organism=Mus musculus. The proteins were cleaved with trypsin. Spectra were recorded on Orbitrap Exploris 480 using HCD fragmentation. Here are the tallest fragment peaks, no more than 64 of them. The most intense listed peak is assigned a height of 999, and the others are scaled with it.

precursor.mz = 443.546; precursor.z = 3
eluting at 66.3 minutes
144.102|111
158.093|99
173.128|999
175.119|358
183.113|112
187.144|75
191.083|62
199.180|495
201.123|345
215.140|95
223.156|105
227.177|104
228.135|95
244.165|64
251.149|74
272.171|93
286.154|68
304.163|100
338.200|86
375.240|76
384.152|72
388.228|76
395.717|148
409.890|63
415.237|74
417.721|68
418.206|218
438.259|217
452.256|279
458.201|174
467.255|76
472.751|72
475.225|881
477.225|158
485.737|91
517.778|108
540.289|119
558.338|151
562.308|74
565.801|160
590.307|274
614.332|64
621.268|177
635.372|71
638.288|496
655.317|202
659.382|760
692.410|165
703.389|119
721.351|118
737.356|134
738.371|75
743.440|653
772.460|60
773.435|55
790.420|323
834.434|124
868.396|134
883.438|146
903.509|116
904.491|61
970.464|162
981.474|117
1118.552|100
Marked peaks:
- y1 +R, 175.119
- y4 +EHV, 540.289
- y5 +D, 655.317
- y7 +DL, 883.438
- y8 +S, 970.464
- y8++, 485.737
- b2 +LN, 228.135
- y1-NH3, 158.093
- y5-NH3, 638.288
- y8-NH3++, 477.225
Suggested sequence: LNMSDLDEHVR
Posterior probability: 99%
Alternative assignments: none in contention
Monoisotopic mass: 1327.6190 Da
Intensity explained: 17%
Bonds covered: 6 of 10
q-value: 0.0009
Measured neutral mass: 1327.616 Da
Order taken from the database: L1-N2, D5-L6, E8-V10
Further peaks fit a co-eluting peptide: SLITTHHLMVYGNER/4 at m/z 443.48, with b2 201.123, y2 304.163, y3 418.206, y4 475.225, y6 737.356, b7 790.420, y7 868.396, b8 903.509, y9 1118.552